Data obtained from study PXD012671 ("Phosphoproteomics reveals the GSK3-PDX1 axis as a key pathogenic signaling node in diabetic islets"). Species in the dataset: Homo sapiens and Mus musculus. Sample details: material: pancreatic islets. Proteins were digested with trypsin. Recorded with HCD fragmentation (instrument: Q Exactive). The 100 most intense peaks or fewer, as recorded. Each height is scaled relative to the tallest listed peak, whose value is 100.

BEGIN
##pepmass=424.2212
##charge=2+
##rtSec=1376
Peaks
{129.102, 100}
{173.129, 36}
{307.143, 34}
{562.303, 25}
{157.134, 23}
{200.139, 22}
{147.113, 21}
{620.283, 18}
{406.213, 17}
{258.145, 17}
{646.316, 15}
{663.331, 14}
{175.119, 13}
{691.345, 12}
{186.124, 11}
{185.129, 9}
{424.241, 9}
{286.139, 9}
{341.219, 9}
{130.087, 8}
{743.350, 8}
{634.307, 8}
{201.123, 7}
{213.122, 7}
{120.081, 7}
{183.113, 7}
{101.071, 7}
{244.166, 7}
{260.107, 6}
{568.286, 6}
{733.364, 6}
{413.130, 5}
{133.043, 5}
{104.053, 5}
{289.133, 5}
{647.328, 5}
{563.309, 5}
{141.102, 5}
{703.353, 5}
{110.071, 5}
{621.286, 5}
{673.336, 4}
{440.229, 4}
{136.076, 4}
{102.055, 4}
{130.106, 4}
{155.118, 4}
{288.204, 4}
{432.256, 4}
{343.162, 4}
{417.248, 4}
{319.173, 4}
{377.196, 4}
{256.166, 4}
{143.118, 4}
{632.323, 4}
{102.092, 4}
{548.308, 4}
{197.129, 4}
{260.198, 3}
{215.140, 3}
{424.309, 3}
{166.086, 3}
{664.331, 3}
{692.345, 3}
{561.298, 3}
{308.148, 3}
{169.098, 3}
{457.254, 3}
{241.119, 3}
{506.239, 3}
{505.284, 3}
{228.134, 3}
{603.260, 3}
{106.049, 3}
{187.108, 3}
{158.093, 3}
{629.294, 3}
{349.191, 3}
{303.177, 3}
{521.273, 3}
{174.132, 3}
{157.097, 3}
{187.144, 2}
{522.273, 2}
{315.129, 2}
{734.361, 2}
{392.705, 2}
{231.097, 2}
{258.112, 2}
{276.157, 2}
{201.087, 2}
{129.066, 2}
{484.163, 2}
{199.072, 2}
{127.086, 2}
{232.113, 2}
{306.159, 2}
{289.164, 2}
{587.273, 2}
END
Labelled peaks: 147.113 y1; 307.143 y2; 406.213 y3; 505.284 y4; 562.303 y5; 691.345 y6; 157.097 b1; 286.139 b2; 343.162 b3; 130.087 y1-NH3; 289.133 y2-H2O; 673.336 y6-H2O; 129.102 a1; 258.145 a2; 256.166 internal GVV; 102.055 imm(E); 133.043 imm(C(cam)); 130.106 a1 isotope; 308.148 y2 isotope; 563.309 y5 isotope; 692.345 y6 isotope
Putative peptide: [Carbamidomethyl]-VEGVVC[Carbamidomethyl]K
Match probability: 0.90
PTMs: carbamidomethylation on the N-terminus and carbamidomethylation on C6; Elemental formula: C35H62N10O12S; Calculated mass: 846.4269 Da; Intensity explained: 40%; Bond coverage: 6 of 6; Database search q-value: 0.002; Protein: Retinol-binding protein 1 (RBP1, P09455); Position in protein: 122-128; Organism: Homo sapiens; Measured neutral mass: 846.428 Da; Order not shown by the fragments: none